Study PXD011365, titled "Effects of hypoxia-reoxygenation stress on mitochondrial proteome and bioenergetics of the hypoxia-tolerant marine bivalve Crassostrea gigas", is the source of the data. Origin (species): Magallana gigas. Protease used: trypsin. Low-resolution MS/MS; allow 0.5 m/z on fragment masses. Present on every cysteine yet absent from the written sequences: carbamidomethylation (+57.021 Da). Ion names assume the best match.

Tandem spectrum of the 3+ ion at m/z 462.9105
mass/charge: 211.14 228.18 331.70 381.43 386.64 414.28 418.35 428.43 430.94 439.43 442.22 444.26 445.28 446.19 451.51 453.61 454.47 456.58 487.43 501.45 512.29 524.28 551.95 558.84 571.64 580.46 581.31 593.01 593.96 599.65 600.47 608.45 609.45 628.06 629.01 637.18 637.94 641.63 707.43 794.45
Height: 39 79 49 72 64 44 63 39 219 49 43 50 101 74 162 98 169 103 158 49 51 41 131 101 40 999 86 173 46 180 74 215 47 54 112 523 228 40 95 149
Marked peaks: y7++ at 430.94 | y8++ +L at 487.43 | y9++ +W at 580.46 | y10++ +N at 637.18 | b2 +LN at 228.18 | b2-NH3 at 211.14 | b5-H2O at 608.45 | b5-H2O isotope at 609.45
Putative peptide: LNWLVTDNFHK (confidence 98%)
Modifications: none
Molecular formula: C65H95N17O17
Mass error: +0.3 ppm
Backbone bonds with an ion: 4 of 10
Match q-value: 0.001
Neutral mass: 1385.710 Da